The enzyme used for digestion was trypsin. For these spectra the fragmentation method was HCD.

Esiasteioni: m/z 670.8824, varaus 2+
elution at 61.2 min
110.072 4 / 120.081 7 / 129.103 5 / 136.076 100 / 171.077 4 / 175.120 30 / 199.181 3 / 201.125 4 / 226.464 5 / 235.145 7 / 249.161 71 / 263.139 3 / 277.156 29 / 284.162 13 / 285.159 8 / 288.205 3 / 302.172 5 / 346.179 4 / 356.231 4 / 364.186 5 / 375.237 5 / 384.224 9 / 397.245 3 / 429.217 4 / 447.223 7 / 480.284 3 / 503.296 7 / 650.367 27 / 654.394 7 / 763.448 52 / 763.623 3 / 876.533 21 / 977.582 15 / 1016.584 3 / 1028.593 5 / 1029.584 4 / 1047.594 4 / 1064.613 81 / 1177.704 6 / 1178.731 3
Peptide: YLSTILFQSIR
P(correct): 99%
Monoisotopic mass: 1339.7500 Da
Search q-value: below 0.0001
Order not shown by the fragments: none
Marked peaks: 175.120 [y1]; 288.205 [y2]; 375.237 [y3]; 503.296 [y4]; 650.367 [y5]; 763.448 [y6]; 876.533 [y7]; 977.582 [y8]; 1064.613 [y9]; 1177.704 [y10]; 277.156 [b2]; 364.186 [b3]; 480.284 [y8-H2O 2+]; 1047.594 [y9-NH3]; 346.179 [b3-H2O]; 447.223 [b4-H2O]; 249.161 [a2]; 201.125 [int(LS)]; 284.162 [int(LST-H2O)]; 302.172 [int(LST)]; 120.081 [immonium F]; 136.076 [immonium Y]